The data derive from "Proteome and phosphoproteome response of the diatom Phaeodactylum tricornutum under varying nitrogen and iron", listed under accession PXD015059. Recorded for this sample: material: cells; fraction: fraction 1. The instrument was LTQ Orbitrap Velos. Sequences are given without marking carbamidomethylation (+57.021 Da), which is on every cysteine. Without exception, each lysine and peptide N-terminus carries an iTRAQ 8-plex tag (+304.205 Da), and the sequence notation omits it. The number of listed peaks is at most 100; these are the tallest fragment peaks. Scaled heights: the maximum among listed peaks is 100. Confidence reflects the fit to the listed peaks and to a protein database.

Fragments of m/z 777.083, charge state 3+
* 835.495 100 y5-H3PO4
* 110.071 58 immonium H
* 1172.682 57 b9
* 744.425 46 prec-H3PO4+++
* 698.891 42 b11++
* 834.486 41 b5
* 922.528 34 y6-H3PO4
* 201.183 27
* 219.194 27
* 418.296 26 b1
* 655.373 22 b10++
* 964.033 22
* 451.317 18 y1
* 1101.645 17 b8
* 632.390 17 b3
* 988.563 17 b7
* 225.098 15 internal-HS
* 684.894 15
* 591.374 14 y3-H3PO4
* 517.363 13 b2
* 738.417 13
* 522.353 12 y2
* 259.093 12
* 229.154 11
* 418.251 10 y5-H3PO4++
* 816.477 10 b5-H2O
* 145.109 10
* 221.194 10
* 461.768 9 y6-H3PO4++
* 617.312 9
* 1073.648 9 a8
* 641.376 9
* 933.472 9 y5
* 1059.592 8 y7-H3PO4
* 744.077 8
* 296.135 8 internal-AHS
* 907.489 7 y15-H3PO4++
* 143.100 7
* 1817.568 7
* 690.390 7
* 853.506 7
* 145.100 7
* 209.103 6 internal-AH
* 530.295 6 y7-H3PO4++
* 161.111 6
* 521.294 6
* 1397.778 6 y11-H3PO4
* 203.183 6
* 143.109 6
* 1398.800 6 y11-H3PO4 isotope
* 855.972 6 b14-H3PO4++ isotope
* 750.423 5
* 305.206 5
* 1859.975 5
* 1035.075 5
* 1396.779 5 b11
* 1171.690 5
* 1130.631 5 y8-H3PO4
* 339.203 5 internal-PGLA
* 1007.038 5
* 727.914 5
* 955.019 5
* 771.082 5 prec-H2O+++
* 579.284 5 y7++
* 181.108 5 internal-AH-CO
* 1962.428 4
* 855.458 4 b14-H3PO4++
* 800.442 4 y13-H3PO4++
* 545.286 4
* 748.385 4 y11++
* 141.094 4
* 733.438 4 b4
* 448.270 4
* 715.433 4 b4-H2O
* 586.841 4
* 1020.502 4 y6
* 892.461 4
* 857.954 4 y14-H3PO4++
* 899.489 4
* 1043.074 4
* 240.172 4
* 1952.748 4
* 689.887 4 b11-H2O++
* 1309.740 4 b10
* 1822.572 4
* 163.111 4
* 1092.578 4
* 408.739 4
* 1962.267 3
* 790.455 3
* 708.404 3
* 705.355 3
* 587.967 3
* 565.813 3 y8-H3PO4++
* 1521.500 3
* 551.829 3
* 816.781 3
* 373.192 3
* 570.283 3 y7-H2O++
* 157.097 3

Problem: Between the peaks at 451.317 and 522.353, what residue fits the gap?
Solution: Peak-to-peak difference 71.036; matches alanine (A), residue mass 71.037.

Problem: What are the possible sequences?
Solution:
* IVDTTPGLAHSPFS[+79.9663]AK (99%)

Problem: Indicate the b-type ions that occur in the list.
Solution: b1, b2, b3, b4, b5, b7, b8, b9, b10 and b11.

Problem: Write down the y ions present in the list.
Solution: y1, y2, y5, y6, y7 and y11.

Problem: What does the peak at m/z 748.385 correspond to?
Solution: m/z: 748.385 | Ion: y11++ | Description: the last 11 residues (PGLAHSPFSAK), charge 2+